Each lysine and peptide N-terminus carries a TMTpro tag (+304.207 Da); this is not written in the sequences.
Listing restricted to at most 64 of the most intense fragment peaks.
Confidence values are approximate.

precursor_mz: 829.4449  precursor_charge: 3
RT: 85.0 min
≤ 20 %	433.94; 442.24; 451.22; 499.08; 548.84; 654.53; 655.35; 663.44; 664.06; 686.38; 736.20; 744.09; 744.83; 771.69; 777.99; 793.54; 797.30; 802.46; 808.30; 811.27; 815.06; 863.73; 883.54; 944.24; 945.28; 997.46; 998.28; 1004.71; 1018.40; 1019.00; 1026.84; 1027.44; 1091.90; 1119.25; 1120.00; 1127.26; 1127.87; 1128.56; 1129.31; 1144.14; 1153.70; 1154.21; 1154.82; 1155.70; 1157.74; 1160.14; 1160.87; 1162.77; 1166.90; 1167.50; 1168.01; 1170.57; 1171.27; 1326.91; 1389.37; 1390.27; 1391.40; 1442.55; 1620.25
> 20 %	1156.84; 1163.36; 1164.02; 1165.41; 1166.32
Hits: {"EM[Dioxidation]FAETDETVNKK": "90%"}
Error: -2.5 ppm
Cleavages seen: 9 of 12
Precursor neutral mass: 2485.313 Da
Assigned peaks: 451.22 [y1 +K], 883.54 [y2 +K], 442.24 [y2(2+)], 997.46 [y3 +N], 548.84 [y4(2+) +V], 664.06 [y6(2+) +ET], 771.69 [y8(2+) +TD], 1026.84 [y12(2+)], 744.09 [b3 +EM[Dioxidation]F], 815.06 [b4 +A], 944.24 [b5 +E], 1160.14 [b7 +TD], 1390.27 [b9 +ET], 797.30 [b4-18], 736.20 [b10-18(2+)], 998.28 [y3+i], 1391.40 [b9+i]

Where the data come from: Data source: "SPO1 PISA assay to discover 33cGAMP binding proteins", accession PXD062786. The biological material was derived from Bacillus phage SPO1. Conditions of this sample: material: phage-infected cell lysate; extract: soluble protein after heat treatment (PISA); multiplexed conditions: buffer control, 3′3′-cGAMP 200 µM, 3′3′-cGG 200 µM; heat gradient 48–58 °C. Digestion: trypsin. Fragment spectra were generated by CID and measured on Orbitrap Eclipse. Fragment tolerance: 0.5 m/z.